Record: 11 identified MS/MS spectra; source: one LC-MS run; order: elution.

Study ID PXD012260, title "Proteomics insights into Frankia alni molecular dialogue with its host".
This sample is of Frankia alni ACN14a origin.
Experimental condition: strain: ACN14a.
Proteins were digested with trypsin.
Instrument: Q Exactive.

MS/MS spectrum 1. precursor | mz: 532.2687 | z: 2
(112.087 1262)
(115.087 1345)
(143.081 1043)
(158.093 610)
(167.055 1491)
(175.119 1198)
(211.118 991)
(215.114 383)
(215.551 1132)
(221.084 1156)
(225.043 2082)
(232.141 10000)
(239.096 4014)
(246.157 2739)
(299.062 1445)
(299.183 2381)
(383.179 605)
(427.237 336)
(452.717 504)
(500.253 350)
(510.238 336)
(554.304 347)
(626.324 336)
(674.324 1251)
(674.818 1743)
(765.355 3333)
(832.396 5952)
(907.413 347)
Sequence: AARPASYDGR
Assignment confidence: 0.99
Share of listed intensity explained: 59%
Bonds covered: 5 of 9
Measured neutral mass: 1062.523 Da
Peak annotations: 112.087 (imm R-17), 115.087 (a2), 143.081 (b2), 158.093 (y1-17), 175.119 (y1), 215.114 (y2-17), 232.141 (y2), 299.183 (b3), 383.179 (y7^2), 452.717 (y8-17^2), 554.304 (b6), 765.355 (y7), 832.396 (b8)

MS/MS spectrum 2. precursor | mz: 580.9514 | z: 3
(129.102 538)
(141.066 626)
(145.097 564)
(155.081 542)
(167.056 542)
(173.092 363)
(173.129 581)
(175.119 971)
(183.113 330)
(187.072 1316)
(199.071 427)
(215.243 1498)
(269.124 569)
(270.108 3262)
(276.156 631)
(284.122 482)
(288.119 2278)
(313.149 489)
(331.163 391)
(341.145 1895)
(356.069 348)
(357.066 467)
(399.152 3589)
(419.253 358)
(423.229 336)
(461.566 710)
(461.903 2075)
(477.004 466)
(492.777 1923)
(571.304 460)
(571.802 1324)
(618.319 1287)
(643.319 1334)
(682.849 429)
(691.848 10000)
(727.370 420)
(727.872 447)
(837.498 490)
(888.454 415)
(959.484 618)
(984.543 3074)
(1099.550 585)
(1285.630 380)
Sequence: ADTAPGEDPTRPKEKE
Assignment confidence: 0.90
Share of listed intensity explained: 66%
Bonds covered: 6 of 15
Measured neutral mass: 1739.832 Da
Peak annotations: 145.097 (int TA-28), 155.081 (int PG), 173.092 (int TA), 187.072 (b2), 270.108 (b3-18), 276.156 (y2), 284.122 (int PGE), 288.119 (b3), 341.145 (b4-18), 399.152 (int PGED), 492.777 (y8^2), 643.319 (y11^2), 682.849 (y12-18^2), 691.848 (y12^2), 727.370 (y13^2), 727.872 (y13^2 iso1), 984.543 (y8), 1285.630 (y11)

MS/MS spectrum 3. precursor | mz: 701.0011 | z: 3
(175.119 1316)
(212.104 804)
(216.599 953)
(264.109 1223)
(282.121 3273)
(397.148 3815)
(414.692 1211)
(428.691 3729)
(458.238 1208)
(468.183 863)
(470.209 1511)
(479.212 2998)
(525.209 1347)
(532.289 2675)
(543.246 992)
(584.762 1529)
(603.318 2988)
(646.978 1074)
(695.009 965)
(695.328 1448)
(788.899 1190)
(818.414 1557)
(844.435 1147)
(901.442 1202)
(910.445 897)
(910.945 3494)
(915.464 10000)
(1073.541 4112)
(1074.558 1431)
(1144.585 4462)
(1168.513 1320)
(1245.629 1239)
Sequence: SGHDAGPPHTAGTPNTAGTAGAR
Assignment confidence: 0.99
Share of listed intensity explained: 86%
Bonds covered: 13 of 22
Measured neutral mass: 2099.981 Da
Peak annotations: 175.119 (y1), 212.104 (int PN), 264.109 (b3-18), 282.121 (b3), 397.148 (b4), 428.691 (b9^2), 458.238 (y10^2), 468.183 (b5), 470.209 (b10-18^2), 479.212 (b10^2), 525.209 (b6), 532.289 (y6), 543.246 (b12^2), 584.762 (b13-18^2), 603.318 (y7), 695.009 (prec-18^3), 695.328 (prec-17^3), 788.899 (y17^2), 818.414 (y9), 901.442 (y20-18^2), 910.445 (y20^2), 915.464 (y10), 1073.541 (y12), 1144.585 (y13), 1168.513 (b13-18), 1245.629 (y14)

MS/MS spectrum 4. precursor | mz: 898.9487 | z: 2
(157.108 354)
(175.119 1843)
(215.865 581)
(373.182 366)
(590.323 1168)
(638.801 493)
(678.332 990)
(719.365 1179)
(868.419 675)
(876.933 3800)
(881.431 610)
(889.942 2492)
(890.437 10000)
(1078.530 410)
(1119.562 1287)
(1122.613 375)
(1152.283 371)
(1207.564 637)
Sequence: RGTPHEVATEESLNTR
Assignment confidence: 0.90
Share of listed intensity explained: 77%
Bonds covered: 4 of 15
Measured neutral mass: 1795.883 Da
Peak annotations: 157.108 (y1-18), 175.119 (y1), 373.182 (y3-17), 590.323 (y5), 638.801 (b12-18^2), 678.332 (b6), 719.365 (y6), 889.942 (prec-18^2), 890.437 (prec-17^2), 1078.530 (b10), 1119.562 (y10), 1207.564 (b11)

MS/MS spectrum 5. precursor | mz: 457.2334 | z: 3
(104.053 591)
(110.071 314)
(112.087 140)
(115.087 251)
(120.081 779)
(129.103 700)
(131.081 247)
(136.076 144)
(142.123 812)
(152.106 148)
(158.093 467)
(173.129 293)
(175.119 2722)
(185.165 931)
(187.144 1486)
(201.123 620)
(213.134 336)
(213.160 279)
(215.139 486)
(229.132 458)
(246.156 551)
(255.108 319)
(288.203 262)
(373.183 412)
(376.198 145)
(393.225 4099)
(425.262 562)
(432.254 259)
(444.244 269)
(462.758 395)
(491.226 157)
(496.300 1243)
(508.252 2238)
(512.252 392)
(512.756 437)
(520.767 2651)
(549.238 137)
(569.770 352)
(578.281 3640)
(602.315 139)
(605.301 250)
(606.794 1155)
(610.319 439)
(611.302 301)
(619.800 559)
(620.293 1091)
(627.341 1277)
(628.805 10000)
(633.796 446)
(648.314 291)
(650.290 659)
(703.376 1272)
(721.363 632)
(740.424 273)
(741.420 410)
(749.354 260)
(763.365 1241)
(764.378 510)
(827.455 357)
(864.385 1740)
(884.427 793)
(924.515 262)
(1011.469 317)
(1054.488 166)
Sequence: ITDRYNVDFAR
Assignment confidence: 0.99
Share of listed intensity explained: 63%
Bonds covered: 9 of 10
Measured neutral mass: 1368.678 Da
Peak annotations: 112.087 (imm R-17), 120.081 (imm F), 136.076 (imm Y), 158.093 (y1-17), 175.119 (y1), 187.144 (a2), 215.139 (b2), 229.132 (y2-17), 246.156 (y2), 373.183 (b6-18^2), 376.198 (y3-17), 393.225 (y3), 491.226 (y4-17), 508.252 (y4), 512.252 (y8-17^2), 512.756 (y8-17^2 iso1), 520.767 (y8^2), 549.238 (int DRYN), 569.770 (y9-17^2), 578.281 (y9^2), 619.800 (y10-18^2), 620.293 (y10-17^2), 628.805 (y10^2), 721.363 (y6), 884.427 (y7)

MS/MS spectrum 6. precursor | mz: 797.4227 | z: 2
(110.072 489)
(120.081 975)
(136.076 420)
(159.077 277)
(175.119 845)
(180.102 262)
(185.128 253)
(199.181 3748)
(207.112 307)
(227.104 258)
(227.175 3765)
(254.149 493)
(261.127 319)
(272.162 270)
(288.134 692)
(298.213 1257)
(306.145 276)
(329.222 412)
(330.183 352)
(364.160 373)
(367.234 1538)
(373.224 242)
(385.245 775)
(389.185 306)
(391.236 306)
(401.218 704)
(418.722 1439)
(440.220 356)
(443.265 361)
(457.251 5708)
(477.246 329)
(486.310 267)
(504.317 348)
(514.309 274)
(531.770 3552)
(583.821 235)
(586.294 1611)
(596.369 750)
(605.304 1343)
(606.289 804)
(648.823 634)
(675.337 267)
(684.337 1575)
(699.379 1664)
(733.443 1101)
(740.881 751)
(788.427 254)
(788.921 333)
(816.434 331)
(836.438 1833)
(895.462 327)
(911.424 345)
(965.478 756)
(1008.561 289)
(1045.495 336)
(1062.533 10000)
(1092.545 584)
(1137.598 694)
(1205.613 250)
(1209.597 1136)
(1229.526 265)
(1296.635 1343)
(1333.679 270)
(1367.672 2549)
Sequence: IIASFPEHLEPGQR
Assignment confidence: 0.99
Share of listed intensity explained: 84%
Bonds covered: 11 of 13
Measured neutral mass: 1592.831 Da
Peak annotations: 110.072 (imm H), 120.081 (imm F), 159.077 (int AS), 175.119 (y1), 185.128 (int IA), 199.181 (a2), 227.104 (int PE), 227.175 (b2), 254.149 (int IAS-18), 272.162 (int IAS), 288.134 (int ASF-18), 298.213 (b3), 306.145 (int ASF), 364.160 (int PEH), 367.234 (b4-18), 385.245 (b4), 418.722 (y7^2), 457.251 (y4), 477.246 (int PEHL), 531.770 (y9^2), 586.294 (y5), 605.304 (y10^2), 606.289 (int PEHLE), 648.823 (y11^2), 675.337 (y12-18^2), 684.337 (y12^2), 699.379 (y6), 740.881 (y13^2), 836.438 (y7), 895.462 (b8), 965.478 (y8), 1008.561 (b9), 1062.533 (y9), 1137.598 (b10), 1209.597 (y10), 1296.635 (y11), 1367.672 (y12)

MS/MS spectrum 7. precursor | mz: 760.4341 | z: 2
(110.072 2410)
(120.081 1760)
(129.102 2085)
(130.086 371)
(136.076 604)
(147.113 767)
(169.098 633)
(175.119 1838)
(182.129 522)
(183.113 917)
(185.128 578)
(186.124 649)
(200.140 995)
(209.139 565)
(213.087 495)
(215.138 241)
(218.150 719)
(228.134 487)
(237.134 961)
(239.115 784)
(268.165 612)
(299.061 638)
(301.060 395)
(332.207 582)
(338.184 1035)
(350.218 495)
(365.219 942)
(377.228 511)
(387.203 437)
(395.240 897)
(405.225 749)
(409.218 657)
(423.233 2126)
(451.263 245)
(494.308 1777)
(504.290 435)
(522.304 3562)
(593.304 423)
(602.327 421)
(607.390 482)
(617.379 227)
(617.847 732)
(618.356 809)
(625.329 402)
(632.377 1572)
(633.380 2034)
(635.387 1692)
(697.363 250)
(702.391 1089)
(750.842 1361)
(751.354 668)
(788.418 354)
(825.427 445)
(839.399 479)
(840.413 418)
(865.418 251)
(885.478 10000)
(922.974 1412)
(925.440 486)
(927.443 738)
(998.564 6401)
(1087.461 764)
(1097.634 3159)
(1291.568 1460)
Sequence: LATHVLPSVGQLER
Assignment confidence: 0.99
Share of listed intensity explained: 59%
Bonds covered: 8 of 13
Measured neutral mass: 1518.854 Da
Peak annotations: 110.072 (imm H), 175.119 (y1), 185.128 (b2), 209.139 (int HV-28), 237.134 (int HV), 239.115 (int TH), 268.165 (b3-18), 338.184 (int THV), 350.218 (int HVL), 395.240 (a4), 405.225 (b4-18), 409.218 (int ATHV), 423.233 (b4), 451.263 (int THVL), 494.308 (a5), 504.290 (b5-18), 522.304 (b5), 602.327 (y5), 607.390 (a6), 617.379 (b6-18), 617.847 (y11^2), 635.387 (b6), 788.418 (y7), 885.478 (y8), 998.564 (y9), 1097.634 (y10)

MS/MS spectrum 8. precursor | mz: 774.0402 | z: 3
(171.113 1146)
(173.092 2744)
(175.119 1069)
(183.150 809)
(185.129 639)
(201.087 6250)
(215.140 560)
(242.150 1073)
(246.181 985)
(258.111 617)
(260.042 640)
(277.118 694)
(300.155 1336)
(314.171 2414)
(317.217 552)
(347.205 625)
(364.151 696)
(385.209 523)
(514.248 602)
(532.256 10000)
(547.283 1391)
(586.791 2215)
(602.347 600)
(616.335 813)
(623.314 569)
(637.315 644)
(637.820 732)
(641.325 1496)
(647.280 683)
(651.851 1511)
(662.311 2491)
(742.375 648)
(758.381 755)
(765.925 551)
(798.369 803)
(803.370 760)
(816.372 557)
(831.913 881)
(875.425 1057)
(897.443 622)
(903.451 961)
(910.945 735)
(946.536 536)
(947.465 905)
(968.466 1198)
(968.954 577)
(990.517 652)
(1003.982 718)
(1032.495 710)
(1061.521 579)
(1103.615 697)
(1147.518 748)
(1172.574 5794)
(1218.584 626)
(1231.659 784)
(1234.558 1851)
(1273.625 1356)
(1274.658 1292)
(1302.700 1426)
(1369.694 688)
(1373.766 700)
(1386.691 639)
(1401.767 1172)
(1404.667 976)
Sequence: AELADASFELTPQTAKDPGC[Carbamidomethyl]AK
Assignment confidence: 0.99
Share of listed intensity explained: 58%
Bonds covered: 12 of 21
Measured neutral mass: 2319.099 Da
Peak annotations: 173.092 (a2), 185.129 (int LA), 201.087 (b2), 215.140 (int LT), 258.111 (int ADA), 277.118 (int FE), 300.155 (int LAD), 314.171 (b3), 364.151 (int SFE), 385.209 (b4), 532.256 (y5), 586.791 (y11^2), 637.315 (y12^2), 637.820 (y12^2 iso1), 641.325 (int PQTAKD), 647.280 (y6), 758.381 (y14^2), 831.913 (y15^2), 875.425 (y16^2), 910.945 (y17^2), 947.465 (y9), 968.466 (y18^2), 1003.982 (y19^2), 1172.574 (y11), 1273.625 (y12), 1369.694 (y13-17)
Apparently also in the isolation window: AVVDEGSGTVAVSDEQLDAEATR, charge 3, m/z 773.70; its peaks: 171.113 (b2), 175.119 (y1), 347.205 (y3), 514.248 (b5), 547.283 (y5), 662.311 (y6), 816.372 (b9), 903.451 (y8), 1032.495 (y9), 1147.518 (y10), 1234.558 (y11), 1404.667 (y13)

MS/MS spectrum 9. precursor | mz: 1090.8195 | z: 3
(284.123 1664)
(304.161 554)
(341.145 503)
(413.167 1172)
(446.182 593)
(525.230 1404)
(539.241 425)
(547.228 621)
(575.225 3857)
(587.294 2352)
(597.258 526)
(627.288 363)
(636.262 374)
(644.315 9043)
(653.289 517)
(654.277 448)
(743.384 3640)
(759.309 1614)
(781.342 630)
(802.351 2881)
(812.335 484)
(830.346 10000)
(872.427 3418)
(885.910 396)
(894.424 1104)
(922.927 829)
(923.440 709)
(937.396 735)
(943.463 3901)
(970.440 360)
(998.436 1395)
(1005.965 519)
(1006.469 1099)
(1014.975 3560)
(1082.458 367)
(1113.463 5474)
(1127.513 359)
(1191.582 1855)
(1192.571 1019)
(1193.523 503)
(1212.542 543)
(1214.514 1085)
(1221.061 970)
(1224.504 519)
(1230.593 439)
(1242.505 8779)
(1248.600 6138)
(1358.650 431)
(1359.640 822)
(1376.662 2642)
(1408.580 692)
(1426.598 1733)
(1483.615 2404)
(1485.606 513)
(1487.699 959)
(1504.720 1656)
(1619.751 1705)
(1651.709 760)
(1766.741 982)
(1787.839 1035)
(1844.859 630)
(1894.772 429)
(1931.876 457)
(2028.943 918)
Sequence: RC[Carbamidomethyl]EEPSAPADEPSGPADQQGTFAEVGPWER
Assignment confidence: 0.99
Share of listed intensity explained: 93%
Bonds covered: 21 of 29
Measured neutral mass: 3269.437 Da
Peak annotations: 284.123 (int PAD), 304.161 (y2), 341.145 (int GPAD), 413.167 (int PADE), 446.182 (b3), 525.230 (int PSGPAD), 547.228 (a4), 575.225 (b4), 587.294 (y4), 627.288 (y5-17), 644.315 (y5), 743.384 (y6), 759.309 (b6), 802.351 (a7), 812.335 (b7-18), 830.346 (b7), 872.427 (y7), 885.910 (y16-17^2), 894.424 (y16^2), 922.927 (y17^2), 943.463 (y8), 970.440 (a9), 998.436 (b9), 1005.965 (y19-18^2), 1006.469 (y19-17^2), 1014.975 (y19^2), 1082.458 (b21-17^2), 1113.463 (b10), 1191.582 (y10), 1212.542 (y23-17^2), 1214.514 (a11), 1221.061 (y23^2), 1224.504 (b11-18), 1230.593 (y11-18), 1242.505 (b11), 1248.600 (y11), 1358.650 (y12-18), 1359.640 (y12-17), 1376.662 (y12), 1408.580 (b13-18), 1426.598 (b13), 1483.615 (b14), 1487.699 (y13-17), 1504.720 (y13), 1619.751 (y14), 1651.709 (b16), 1766.741 (b17), 1787.839 (y16), 1844.859 (y17), 1931.876 (y18), 2028.943 (y19)

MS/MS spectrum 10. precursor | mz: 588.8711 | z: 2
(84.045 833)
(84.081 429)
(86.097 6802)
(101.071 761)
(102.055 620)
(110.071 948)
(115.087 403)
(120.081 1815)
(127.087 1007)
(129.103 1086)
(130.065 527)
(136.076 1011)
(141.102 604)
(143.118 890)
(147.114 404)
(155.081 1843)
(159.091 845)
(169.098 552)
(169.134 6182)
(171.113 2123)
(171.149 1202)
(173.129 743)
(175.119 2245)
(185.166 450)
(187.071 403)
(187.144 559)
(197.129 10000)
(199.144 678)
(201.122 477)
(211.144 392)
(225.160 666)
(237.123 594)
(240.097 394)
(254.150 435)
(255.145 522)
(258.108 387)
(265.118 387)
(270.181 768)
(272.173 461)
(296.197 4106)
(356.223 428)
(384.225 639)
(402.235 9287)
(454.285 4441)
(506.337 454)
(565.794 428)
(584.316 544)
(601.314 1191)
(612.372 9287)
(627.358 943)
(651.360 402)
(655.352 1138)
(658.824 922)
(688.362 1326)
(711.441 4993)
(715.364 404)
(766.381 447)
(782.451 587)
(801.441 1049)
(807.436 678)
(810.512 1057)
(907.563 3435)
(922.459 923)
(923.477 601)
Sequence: LGVPVVPIPGTK
Assignment confidence: 0.99
Share of listed intensity explained: 72%
Bonds covered: 7 of 11
Measured neutral mass: 1175.728 Da
Peak annotations: 84.081 (imm K-17), 86.097 (imm L/I), 127.087 (int PG-28), 129.103 (y1-18), 143.118 (a2), 147.114 (y1), 155.081 (int PG), 169.134 (int VP-28), 171.113 (b2), 171.149 (int VV-28), 197.129 (int VP), 199.144 (int VV), 211.144 (int PI), 254.150 (int GVP), 270.181 (b3), 296.197 (int VPV), 356.223 (y7^2), 384.225 (y4-18), 402.235 (y4), 454.285 (y9^2), 506.337 (int PVVPI), 612.372 (y6), 711.441 (y7), 810.512 (y8), 907.563 (y9)

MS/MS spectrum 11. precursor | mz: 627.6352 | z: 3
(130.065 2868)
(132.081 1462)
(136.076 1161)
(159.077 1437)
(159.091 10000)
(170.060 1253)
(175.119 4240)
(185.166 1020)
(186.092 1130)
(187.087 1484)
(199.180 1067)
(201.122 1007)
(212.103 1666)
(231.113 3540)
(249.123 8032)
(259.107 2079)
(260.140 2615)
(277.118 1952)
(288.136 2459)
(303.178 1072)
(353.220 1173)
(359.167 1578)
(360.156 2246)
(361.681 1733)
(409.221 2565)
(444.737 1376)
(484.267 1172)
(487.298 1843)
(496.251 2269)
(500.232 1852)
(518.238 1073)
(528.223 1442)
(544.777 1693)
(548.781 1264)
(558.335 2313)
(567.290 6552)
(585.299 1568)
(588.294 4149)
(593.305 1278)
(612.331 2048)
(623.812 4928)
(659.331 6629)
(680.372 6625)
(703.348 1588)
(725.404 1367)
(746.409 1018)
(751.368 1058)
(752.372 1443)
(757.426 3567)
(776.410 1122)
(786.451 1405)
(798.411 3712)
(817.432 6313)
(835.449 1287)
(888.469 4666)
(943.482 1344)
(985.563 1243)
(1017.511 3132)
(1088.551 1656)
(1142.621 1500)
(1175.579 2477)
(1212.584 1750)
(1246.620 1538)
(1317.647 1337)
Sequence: EFTWAASAEAHLASYAR
Assignment confidence: 0.99
Share of listed intensity explained: 61%
Bonds covered: 14 of 16
Measured neutral mass: 1879.884 Da
Peak annotations: 136.076 (imm Y), 159.077 (int AS), 159.091 (imm W), 175.119 (y1), 249.123 (a2), 259.107 (b2-18), 260.140 (int TW-28), 277.118 (b2), 288.136 (int TW), 360.156 (b3-18), 409.221 (y3), 444.737 (y8^2), 496.251 (y4), 544.777 (y10^2), 567.290 (y5), 588.294 (y11^2), 623.812 (y12^2), 659.331 (y13^2), 680.372 (y6), 752.372 (y14^2), 817.432 (y7), 888.469 (y8), 1017.511 (y9), 1088.551 (y10), 1175.579 (y11), 1246.620 (y12), 1317.647 (y13)